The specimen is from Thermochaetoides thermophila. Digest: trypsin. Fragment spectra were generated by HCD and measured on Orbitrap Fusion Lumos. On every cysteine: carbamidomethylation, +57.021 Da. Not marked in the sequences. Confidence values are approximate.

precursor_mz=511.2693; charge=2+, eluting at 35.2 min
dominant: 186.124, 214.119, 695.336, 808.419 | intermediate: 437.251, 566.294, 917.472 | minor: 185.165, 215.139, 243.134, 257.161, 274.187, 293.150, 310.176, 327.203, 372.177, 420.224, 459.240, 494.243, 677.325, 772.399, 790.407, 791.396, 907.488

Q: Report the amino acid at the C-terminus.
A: Arginine, written R.

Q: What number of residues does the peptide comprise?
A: It has 8 residues.

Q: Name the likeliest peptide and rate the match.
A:
#1 NVLEEYVR (very strong, 99%)

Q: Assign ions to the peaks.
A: 186.124 a2; 214.119 b2; 215.139 internal LE-CO; 243.134 internal LE; 257.161 y2-NH3; 274.187 y2; 310.176 b3-NH3; 327.203 b3; 372.177 internal LEE; 420.224 y3-NH3; 437.251 y3; 566.294 y4; 677.325 y5-H2O; 695.336 y5; 790.407 y6-H2O; 791.396 y6-NH3; 808.419 y6; 907.488 y7

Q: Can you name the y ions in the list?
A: y2, y3, y4, y5, y6 and y7.

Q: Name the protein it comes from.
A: Uncharacterized protein (CTHT_0060050, G0SEX6, Chaetomium thermophilum), residues 187 to 194.

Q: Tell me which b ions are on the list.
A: b2 and b3.

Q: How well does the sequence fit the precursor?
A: The expected m/z is 511.2693, making the error 0.0 ppm.